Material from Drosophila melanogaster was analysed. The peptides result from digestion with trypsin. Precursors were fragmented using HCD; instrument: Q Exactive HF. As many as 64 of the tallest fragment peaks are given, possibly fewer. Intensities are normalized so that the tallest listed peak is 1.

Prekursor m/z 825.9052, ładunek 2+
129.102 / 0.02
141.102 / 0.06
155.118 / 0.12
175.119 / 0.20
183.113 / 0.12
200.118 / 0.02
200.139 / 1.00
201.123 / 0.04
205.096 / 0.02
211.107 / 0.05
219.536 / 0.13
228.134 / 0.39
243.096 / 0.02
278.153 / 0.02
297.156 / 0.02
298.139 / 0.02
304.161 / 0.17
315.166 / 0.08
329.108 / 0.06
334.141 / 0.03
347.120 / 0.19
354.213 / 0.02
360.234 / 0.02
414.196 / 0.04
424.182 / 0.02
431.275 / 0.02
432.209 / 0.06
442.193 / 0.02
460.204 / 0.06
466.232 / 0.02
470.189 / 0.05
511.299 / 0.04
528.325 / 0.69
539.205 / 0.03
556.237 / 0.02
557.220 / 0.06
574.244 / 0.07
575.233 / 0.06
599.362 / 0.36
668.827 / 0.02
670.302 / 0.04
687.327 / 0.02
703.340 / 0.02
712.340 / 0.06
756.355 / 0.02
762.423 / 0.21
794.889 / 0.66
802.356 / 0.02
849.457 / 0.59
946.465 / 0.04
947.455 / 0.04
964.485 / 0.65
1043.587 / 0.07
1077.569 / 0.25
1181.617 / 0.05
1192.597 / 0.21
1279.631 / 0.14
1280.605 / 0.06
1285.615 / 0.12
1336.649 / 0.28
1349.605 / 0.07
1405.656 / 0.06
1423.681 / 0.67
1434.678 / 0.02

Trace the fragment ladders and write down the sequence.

In neutral form, the 2+ precursor at m/z 825.9052 has a mass of 1649.796 Da.

From a start of water plus a proton (19.018), the y ions read from the C-terminal end:
y1 175.119: +156.101 = R
y2 360.234: +185.115 = K(+57.02)
y3 431.275: +71.041 = A
y4 528.325: +97.050 = P
y5 599.362: +71.037 = A
y6 762.423: +163.061 = Y
y7 849.457: +87.034 = S
y8 964.485: +115.028 = D
y9 1077.569: +113.084 = L/I
y10 1192.597: +115.028 = D
y11 1279.631: +87.034 = S
y12 1336.649: +57.018 = G
y13 1423.681: +87.032 = S
Taking the last y ion from MH+ leaves 227.12 = a gap that may be A + R, or L/I + N, or Q + V (this step gives no order)

Stepping through the b ions from the N-terminus, beginning from a proton (1.007):
b2 228.134: +227.127 = a gap that may be A + R, or L/I + N, or Q + V (this step gives no order)
b3 315.166: +87.032 = S
b? 574.244: +259.078 = a gap of unknown composition
b? 687.327: +113.083 = L/I
b? 802.356: +115.029 = D

Together the steps give [227.127]SGSDLDSYAPAK(cam)R, with each open stretch written as its mass. Mass does not tell L from I, so L stands for either.

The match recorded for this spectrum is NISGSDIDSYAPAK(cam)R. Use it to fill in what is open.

227.127 = NI (calculated 227.127)
Calculated mass 1649.801 Da; observed 1649.796 Da.

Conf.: high, 90%
Peak assignments: 200.139 a2; 528.325 y4; 1423.681 y13; 964.485 y8; 849.457 y7; 228.134 b2; 599.362 y5; 1336.649 y12; 1077.569 y9; 762.423 y6; 1192.597 y10; 175.119 y1; 347.120 internal SGSD; 1279.631 y11; 183.113 internal IS-H2O; 315.166 b3; 574.244 b6; 557.220 b6-NH3; 712.340 y13++; 211.107 b2-NH3; 201.123 internal IS; 947.455 y8-NH3; 511.299 y4-NH3; 946.465 y8-H2O; 670.302 b7-NH3; 297.156 b3-H2O; 298.139 b3-NH3; 556.237 b6-H2O; 687.327 b7; 802.356 b8; 442.193 b5-NH3; 360.234 y2; 668.827 y12++; 354.213 internal PAK(cam); 703.340 y13-H2O++; 431.275 y3